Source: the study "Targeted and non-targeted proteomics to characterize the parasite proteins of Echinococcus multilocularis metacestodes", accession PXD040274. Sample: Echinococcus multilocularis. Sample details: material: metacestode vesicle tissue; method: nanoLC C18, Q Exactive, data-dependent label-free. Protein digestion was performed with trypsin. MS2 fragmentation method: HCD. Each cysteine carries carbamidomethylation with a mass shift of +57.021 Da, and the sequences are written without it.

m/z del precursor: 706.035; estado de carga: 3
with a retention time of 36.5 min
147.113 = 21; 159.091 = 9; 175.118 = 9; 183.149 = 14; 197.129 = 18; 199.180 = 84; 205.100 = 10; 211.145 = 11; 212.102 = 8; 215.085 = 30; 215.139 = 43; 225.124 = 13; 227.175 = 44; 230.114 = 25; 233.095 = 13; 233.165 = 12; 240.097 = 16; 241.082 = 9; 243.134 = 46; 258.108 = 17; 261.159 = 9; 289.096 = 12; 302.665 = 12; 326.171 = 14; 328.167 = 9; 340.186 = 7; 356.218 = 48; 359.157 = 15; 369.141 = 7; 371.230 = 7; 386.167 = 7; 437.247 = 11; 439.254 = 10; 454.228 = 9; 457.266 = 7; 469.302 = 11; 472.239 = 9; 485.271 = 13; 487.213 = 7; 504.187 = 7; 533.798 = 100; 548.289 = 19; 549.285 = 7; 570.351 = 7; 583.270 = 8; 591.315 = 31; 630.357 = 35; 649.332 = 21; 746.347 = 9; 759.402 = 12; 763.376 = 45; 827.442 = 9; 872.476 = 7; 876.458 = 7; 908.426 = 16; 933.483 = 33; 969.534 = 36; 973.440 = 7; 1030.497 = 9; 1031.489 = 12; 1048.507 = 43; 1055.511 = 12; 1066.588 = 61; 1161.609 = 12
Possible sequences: {"LIEITQEQIDGLNTCQIK": "99%"}
Calculated monoisotopic mass: 2115.0882 Da
Intensity explained: 39%
Backbone bonds with an ion: 12 of 17
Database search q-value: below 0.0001
Protein: serine--tRNA ligase (EmuJ_001197300, A0A068XUU2)
Position in protein: 88-105
Protein's organism: Echinococcus multilocularis
Observed mass: 2115.083 Da
Stretches of unproven order: Q6-E7, Q8-I9, C15-I17
Marked peaks:
147.113 = 21 <y1>; 159.091 = 9 <?>; 175.118 = 9 <?>; 183.149 = 14 <?>; 197.129 = 18 <?>; 199.180 = 84 <a2>; 205.100 = 10 <?>; 211.145 = 11 <?>; 212.102 = 8 <?>; 215.085 = 30 <?>; 215.139 = 43 <?>; 225.124 = 13 <?>; 227.175 = 44 <b2>; 230.114 = 25 <?>; 233.095 = 13 <?>; 233.165 = 12 <?>; 240.097 = 16 <?>; 241.082 = 9 <?>; 243.134 = 46 <?>; 258.108 = 17 <?>; 261.159 = 9 <?>; 289.096 = 12 <?>; 302.665 = 12 <?>; 326.171 = 14 <?>; 328.167 = 9 <?>; 340.186 = 7 <?>; 356.218 = 48 <b3>; 359.157 = 15 <internal TQE>; 369.141 = 7 <?>; 371.230 = 7 <y3-NH3>; 386.167 = 7 <internal QEQ>; 437.247 = 11 <?>; 439.254 = 10 <?>; 454.228 = 9 <?>; 457.266 = 7 <internal IEIT>; 469.302 = 11 <b4>; 472.239 = 9 <internal EITQ>; 485.271 = 13 <?>; 487.213 = 7 <internal TQEQ>; 504.187 = 7 <internal NTCQ>; 533.798 = 100 <?>; 548.289 = 19 <y4>; 549.285 = 7 <?>; 570.351 = 7 <b5>; 583.270 = 8 <?>; 591.315 = 31 <?>; 630.357 = 35 <?>; 649.332 = 21 <y5>; 746.347 = 9 <y6-NH3>; 759.402 = 12 <?>; 763.376 = 45 <y6>; 827.442 = 9 <b7>; 872.476 = 7 <?>; 876.458 = 7 <y7>; 908.426 = 16 <?>; 933.483 = 33 <y8>; 969.534 = 36 <?>; 973.440 = 7 <?>; 1030.497 = 9 <y9-H2O>; 1031.489 = 12 <y9-NH3>; 1048.507 = 43 <y9>; 1055.511 = 12 <?>; 1066.588 = 61 <?>; 1161.609 = 12 <?>
Looks chimeric with: MTIPPLEPTSLGR (2+), giving 175.118 -> y1, 233.095 -> b2, 630.357 -> y6, 759.402 -> y7, 969.534 -> y9, 1066.588 -> y10